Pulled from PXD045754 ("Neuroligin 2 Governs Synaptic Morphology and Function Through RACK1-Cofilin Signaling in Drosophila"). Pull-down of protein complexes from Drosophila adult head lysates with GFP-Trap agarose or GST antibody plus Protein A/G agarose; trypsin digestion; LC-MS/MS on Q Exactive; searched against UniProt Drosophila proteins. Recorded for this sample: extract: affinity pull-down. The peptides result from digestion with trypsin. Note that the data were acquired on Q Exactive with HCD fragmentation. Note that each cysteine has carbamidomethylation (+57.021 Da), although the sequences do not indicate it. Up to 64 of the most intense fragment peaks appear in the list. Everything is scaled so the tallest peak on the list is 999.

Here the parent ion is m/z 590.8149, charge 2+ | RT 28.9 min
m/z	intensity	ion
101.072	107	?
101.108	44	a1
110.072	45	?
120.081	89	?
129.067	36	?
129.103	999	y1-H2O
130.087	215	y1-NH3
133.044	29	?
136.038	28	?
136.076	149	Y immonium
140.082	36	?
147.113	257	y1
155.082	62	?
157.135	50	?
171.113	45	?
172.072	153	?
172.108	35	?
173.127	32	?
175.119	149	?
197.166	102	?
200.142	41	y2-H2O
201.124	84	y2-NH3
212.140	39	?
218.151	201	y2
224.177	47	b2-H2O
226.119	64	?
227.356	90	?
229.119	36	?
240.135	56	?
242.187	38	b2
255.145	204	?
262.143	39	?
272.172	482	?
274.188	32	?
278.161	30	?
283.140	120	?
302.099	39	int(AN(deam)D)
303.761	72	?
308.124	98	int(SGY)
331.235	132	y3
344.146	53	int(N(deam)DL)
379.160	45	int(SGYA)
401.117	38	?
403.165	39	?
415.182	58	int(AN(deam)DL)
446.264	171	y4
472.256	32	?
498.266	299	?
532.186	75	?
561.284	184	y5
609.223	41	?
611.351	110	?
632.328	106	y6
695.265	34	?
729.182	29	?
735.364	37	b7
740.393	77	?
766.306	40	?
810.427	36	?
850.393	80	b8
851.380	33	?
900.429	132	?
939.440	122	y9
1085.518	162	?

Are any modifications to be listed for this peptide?
Yes, namely deamidation on N7.

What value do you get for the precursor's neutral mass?
1179.615 Da; that is (m/z − 1.00728) times 2.

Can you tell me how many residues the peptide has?
Length: 11 residues.

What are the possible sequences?
- KLSGYAN(deam)DLAK | 99%